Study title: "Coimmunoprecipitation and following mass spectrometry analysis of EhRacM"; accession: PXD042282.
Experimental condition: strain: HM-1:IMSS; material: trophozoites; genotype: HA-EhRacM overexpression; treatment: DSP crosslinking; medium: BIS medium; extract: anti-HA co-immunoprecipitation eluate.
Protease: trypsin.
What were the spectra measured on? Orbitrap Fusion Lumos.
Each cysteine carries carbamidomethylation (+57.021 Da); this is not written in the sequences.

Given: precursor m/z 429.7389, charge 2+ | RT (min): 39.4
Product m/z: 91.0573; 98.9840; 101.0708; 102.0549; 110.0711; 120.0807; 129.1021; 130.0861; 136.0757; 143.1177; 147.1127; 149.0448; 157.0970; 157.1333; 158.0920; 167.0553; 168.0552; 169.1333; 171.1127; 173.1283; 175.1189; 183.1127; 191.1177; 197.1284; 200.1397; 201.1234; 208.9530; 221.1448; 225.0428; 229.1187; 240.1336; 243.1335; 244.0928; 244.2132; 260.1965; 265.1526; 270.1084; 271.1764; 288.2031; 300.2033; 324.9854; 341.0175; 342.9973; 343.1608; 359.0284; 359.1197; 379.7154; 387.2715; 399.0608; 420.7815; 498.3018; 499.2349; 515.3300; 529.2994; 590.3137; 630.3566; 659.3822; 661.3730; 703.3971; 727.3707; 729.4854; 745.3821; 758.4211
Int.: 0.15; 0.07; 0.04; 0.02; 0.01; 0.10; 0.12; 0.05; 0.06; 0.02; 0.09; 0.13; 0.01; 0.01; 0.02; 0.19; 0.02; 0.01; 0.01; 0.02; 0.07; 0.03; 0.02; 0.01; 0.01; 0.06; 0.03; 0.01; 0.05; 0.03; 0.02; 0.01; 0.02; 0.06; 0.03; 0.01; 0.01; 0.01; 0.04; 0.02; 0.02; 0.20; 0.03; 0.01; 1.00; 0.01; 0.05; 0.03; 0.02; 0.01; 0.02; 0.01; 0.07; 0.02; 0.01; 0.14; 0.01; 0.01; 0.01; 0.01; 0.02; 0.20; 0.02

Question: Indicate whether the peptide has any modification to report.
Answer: The answer is no.

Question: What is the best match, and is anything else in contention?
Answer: LDDQVLR (confident)

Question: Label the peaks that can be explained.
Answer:
y1 175.1189
y2 288.2031
y3 387.2715
y4 515.3300
y5 630.3566
y6 745.3821
b2 229.1187
y1-NH3 158.0920
y2-NH3 271.1764
y4-NH3 498.3018
y6-H2O 727.3707
a2 201.1234
immonium Q 101.0708